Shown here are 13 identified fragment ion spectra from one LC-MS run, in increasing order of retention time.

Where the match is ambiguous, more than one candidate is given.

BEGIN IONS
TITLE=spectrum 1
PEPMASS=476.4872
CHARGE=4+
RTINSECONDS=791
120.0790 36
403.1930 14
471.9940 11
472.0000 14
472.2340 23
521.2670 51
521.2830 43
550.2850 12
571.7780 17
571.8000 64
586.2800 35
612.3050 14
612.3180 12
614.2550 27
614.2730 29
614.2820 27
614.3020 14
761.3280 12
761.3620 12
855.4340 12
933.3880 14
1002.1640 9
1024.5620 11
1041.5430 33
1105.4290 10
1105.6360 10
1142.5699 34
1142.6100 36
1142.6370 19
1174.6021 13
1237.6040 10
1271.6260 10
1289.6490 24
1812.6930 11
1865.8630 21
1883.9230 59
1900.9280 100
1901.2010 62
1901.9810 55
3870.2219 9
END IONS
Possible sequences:
  M(ox)RYFFTSVSRPGRGEP (very likely)
Theoretical neutral mass: 1901.9207 Da | Residues the ladder does not order: M1-F4, S7-V8, S9-R10, P11-P16
What each peak is: 612.3050 is y6+; 855.4340 is y8+; 1041.5430 is y10+; 521.2830 is y10++; 1142.6100 is y11+; 571.8000 is y11++; 1289.6490 is y12+; 614.2730 is b4+; 1271.6260 is y12-H2O+; 586.2800 is a4+; 471.9940 is prec-H2O++++; 472.2340 is prec-NH3++++; 120.0790 is Imm-F

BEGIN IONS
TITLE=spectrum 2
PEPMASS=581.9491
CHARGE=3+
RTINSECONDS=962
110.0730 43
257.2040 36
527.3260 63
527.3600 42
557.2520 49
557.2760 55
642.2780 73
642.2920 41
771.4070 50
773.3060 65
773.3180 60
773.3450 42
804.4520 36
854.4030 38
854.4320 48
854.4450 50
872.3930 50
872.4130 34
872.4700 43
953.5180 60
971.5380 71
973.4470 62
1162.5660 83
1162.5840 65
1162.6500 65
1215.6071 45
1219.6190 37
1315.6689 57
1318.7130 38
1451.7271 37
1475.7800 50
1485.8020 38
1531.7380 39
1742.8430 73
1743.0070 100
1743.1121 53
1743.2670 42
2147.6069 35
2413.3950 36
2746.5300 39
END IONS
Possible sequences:
  RPSTDTITVMVENSHG (very likely)
Theoretical neutral mass: 1742.8257 Da | Residues the ladder does not order: R1-D5, T6-I7, V11-S14, H15-G16
What each peak is: 642.2780 is y6+; 773.3180 is y7+; 872.3930 is y8+; 973.4470 is y9+; 557.2760 is b5+; 771.4070 is b7+; 1531.7380 is b14+; 854.4320 is b8-H2O+; 953.5180 is b9-H2O+; 110.0730 is Imm-H

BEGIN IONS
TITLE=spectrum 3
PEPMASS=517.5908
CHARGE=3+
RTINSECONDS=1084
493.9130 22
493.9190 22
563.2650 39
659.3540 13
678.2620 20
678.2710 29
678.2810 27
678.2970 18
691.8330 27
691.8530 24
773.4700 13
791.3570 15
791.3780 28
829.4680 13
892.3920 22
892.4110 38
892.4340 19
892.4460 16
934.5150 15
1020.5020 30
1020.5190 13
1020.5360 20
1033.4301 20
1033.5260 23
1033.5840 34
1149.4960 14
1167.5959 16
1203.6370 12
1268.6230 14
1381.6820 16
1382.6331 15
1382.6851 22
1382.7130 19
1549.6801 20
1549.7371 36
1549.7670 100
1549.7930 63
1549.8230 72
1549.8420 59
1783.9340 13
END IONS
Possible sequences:
  APNTFKTLDSWRD (near certain)
Theoretical neutral mass: 1549.7525 Da | Residues the ladder does not order: S10-D13
What each peak is: 563.2650 is y4+; 678.2810 is y5+; 791.3780 is y6+; 892.4110 is y7+; 1020.5190 is y8+; 1167.5959 is y9+; 1268.6230 is y10+; 1382.6851 is y11+; 691.8330 is y11++; 493.9130 is y12+++; 659.3540 is b6+

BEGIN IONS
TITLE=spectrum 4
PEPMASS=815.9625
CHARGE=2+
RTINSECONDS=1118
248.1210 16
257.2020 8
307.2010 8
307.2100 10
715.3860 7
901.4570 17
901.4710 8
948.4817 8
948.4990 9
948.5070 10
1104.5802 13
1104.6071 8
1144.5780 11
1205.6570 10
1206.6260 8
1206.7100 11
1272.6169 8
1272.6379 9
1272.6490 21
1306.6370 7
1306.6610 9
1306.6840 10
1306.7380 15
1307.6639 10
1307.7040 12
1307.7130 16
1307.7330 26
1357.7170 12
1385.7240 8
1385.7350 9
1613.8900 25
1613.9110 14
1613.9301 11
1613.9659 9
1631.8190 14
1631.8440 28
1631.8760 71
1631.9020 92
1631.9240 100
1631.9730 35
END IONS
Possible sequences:
  KPVTTGVSETVFLPR (very likely)
Theoretical neutral mass: 1629.9090 Da | Residues the ladder does not order: K1-V3, G6-V7, S8-R15
What each peak is: 948.5070 is y8+; 1104.6071 is y10+; 1205.6570 is y11+; 1306.6840 is y12+; 307.2100 is b3-H2O+

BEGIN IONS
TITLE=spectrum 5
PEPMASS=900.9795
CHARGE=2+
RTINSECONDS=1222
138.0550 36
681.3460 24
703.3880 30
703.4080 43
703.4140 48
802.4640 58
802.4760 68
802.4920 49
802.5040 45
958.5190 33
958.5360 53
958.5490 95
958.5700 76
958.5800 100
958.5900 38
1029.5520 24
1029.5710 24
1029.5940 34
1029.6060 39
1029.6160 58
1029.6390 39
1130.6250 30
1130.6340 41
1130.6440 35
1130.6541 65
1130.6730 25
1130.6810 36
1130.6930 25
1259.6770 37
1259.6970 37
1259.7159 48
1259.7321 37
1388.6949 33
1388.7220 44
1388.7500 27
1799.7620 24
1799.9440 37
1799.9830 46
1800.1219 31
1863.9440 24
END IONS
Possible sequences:
  LNGQEETAGVVSTNLIR (very likely)
Theoretical neutral mass: 1799.9377 Da | Residues the ladder does not order: L1-Q4, G9-V10, S12-R17
What each peak is: 703.4080 is y6+; 802.4760 is y7+; 958.5700 is y9+; 1029.6060 is y10+; 1130.6541 is y11+; 1259.6970 is y12+; 1388.7500 is y13+

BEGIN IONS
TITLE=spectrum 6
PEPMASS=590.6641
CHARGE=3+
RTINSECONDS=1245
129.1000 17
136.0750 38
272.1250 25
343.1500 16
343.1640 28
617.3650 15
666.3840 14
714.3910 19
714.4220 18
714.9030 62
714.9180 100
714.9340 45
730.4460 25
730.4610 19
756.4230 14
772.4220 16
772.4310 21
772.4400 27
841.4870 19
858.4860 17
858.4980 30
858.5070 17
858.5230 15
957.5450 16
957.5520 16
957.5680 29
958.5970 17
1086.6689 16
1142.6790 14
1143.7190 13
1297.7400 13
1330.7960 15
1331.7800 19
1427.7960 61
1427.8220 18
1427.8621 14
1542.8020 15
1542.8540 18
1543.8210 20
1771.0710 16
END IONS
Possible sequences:
  AGVDPSTGKVQLTRDII (very likely)
Theoretical neutral mass: 1768.9683 Da | Residues the ladder does not order: A1-V3, P5-T7, G8-K9, T13-I17
What each peak is: 617.3650 is y5+; 730.4460 is y6+; 858.5070 is y7+; 957.5680 is y8+; 1142.6790 is y10+; 1427.8220 is y13+; 714.4220 is y13++; 1542.8540 is y14+; 343.1640 is b4+; 841.4870 is y7-NH3+; 272.1250 is int GVD

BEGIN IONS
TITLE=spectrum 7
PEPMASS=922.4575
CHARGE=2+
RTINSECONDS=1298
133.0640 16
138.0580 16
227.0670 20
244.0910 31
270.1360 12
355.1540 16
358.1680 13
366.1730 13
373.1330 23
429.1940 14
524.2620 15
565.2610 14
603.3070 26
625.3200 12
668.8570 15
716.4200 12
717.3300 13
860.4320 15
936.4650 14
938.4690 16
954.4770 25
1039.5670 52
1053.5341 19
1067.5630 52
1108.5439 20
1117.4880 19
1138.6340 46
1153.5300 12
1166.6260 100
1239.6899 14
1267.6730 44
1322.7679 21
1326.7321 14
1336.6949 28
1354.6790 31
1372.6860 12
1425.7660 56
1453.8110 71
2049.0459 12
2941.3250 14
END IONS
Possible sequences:
  LPTFTRTSYVTSVEEN (very likely)
Theoretical neutral mass: 1842.9000 Da | Residues the ladder does not order: L1-R6, T7-Y9, V13-N16
What each peak is: 716.4200 is b6+; 1067.5630 is b9+; 1166.6260 is b10+; 1267.6730 is b11+; 1354.6790 is b12+; 244.0910 is y2-H2O+; 373.1330 is y3-H2O+; 625.3200 is b11-H2O++; 1336.6949 is b12-H2O+; 668.8570 is b12-H2O++; 1039.5670 is a9+; 1138.6340 is a10+

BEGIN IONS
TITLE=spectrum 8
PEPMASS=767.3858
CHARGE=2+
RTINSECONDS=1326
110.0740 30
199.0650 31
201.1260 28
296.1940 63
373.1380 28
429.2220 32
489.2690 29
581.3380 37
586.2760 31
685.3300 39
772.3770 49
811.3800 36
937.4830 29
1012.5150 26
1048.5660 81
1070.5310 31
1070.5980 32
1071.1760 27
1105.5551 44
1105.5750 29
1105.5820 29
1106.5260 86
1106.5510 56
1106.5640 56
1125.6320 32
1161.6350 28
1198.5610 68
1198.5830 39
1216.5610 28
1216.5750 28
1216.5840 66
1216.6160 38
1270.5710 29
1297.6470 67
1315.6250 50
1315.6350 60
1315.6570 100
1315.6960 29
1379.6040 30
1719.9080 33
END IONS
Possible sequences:
  KDGVADVSIEDSVIS (very likely)
Theoretical neutral mass: 1532.7570 Da | Residues the ladder does not order: K1-D6, V7-S8, I9-S12, I14-S15
What each peak is: 586.2760 is b6+; 772.3770 is b8+; 1216.5750 is b12+; 1315.6350 is b13+; 201.1260 is y2-H2O+; 1198.5610 is b12-H2O+; 1297.6470 is b13-H2O+

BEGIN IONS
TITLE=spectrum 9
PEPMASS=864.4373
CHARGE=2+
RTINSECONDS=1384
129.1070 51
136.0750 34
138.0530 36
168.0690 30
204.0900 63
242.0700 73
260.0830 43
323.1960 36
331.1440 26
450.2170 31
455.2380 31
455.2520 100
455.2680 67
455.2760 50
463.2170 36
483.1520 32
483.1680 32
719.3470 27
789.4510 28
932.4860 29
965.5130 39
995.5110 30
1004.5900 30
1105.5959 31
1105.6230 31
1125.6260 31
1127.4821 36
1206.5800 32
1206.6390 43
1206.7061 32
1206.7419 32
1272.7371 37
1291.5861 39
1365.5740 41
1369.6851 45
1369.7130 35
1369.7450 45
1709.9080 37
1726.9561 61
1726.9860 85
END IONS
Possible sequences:
  DGSVYTTNTILLSSEK (very likely)
Theoretical neutral mass: 1726.8625 Da | Residues the ladder does not order: D1-S3, T7-L12, S13-K16
What each peak is: 450.2170 is y4+; 1105.6230 is y10+; 1206.6390 is y11+; 1369.7130 is y12+; 260.0830 is b3+; 136.0750 is Imm-Y

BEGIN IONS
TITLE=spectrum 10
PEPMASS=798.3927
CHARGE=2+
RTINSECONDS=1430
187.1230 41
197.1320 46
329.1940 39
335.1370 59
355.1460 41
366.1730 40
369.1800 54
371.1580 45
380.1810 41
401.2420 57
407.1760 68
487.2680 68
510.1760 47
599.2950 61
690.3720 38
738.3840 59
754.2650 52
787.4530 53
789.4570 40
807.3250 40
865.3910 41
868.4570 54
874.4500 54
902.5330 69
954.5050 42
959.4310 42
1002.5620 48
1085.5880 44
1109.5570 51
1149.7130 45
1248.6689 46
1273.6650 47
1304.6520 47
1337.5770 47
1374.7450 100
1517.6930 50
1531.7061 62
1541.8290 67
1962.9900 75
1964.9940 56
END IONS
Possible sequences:
  VFDKLSVIAEDSESG (very likely)
Theoretical neutral mass: 1594.7726 Da | Residues the ladder does not order: V1-S6, A9-S12, E13-G15
What each peak is: 807.3250 is y8+; 690.3720 is b6+; 902.5330 is b8+; 1304.6520 is b12+

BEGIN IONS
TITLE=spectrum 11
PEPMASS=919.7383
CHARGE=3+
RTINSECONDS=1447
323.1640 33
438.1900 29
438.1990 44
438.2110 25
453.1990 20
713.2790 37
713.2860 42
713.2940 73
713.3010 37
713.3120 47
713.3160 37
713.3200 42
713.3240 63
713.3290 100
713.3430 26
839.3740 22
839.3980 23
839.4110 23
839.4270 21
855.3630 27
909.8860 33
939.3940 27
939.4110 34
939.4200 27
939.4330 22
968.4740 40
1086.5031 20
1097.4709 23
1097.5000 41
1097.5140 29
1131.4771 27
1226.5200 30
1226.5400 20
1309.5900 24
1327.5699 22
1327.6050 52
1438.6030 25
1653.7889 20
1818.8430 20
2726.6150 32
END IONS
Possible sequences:
  IPIQEEEEEETETNFPEPPQDQE (very likely)
Theoretical neutral mass: 2756.1825 Da | Residues the ladder does not order: I1-E7, E12-F15, P16-E17, P18-E23
What each peak is: 713.3120 is y6+; 939.4110 is y8+; 839.4110 is b7+; 968.4740 is b8+; 1097.5000 is b9+; 1226.5400 is b10+; 1327.6050 is b11+; 1309.5900 is b11-H2O+; 1438.6030 is b12-H2O+; 438.1990 is int PPQD

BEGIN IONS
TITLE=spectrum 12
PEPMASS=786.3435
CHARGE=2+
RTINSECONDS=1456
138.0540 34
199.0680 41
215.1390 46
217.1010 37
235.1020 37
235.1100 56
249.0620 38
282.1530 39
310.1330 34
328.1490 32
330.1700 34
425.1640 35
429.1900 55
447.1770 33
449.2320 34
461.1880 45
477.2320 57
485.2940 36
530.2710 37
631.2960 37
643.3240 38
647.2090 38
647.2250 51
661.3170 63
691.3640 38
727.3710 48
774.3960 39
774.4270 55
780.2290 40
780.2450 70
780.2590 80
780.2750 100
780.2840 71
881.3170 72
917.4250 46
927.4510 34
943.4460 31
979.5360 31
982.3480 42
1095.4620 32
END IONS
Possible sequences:
  FSEIITTPTETCDD (very likely)
Theoretical neutral mass: 1570.6709 Da | Residues the ladder does not order: F1-S2, E3-I4, P8-D14
What each peak is: 780.2750 is y7+; 881.3170 is y8+; 982.3480 is y9+; 1095.4620 is y10+; 235.1100 is b2+; 477.2320 is b4+; 691.3640 is b6+; 217.1010 is b2-H2O+; 774.3960 is b7-H2O+; 328.1490 is int PTE

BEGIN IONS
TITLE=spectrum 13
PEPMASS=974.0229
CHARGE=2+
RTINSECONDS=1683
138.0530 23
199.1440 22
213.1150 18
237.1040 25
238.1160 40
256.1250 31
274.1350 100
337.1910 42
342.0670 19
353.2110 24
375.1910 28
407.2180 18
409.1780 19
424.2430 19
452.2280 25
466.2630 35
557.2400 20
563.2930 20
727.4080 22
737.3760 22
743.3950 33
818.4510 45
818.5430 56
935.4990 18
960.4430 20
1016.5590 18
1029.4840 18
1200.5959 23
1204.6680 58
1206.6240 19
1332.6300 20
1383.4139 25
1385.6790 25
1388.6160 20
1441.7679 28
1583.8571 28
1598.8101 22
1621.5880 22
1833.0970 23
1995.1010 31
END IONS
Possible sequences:
  APTPVPALAPTSTPASITPAS (very likely)
Theoretical neutral mass: 1946.0361 Da | Residues the ladder does not order: A1-V5, P6-L8, A9-T11, S12-T13, P14-I17, P19-S21
What each peak is: 274.1350 is y3+; 375.1910 is y4+; 743.3950 is y8+; 1200.5959 is y13+; 466.2630 is b5+; 1016.5590 is b11+; 1204.6680 is b13+; 256.1250 is y3-H2O+; 1441.7679 is b16-H2O+

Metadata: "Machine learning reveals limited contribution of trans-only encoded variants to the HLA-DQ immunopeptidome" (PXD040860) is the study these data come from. Species sampled: Homo sapiens. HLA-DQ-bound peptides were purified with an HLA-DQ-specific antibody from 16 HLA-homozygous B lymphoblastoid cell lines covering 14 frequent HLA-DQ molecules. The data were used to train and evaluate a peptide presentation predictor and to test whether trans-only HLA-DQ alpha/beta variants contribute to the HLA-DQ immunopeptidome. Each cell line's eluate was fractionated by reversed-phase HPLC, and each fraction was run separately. Sample details: run type: fraction series; strain: IHW09052; material: HLA-homozygous B lymphoblastoid cells; medium: RPMI with 15% fetal bovine serum and sodium pyruvate; extract: HLA-DQ-bound peptides (SPVL3 antibody affinity eluate); fraction: RP-HPLC fraction 21. A protease was not used on the sample before the peptides were measured. The peptides were measured on TripleTOF 5600.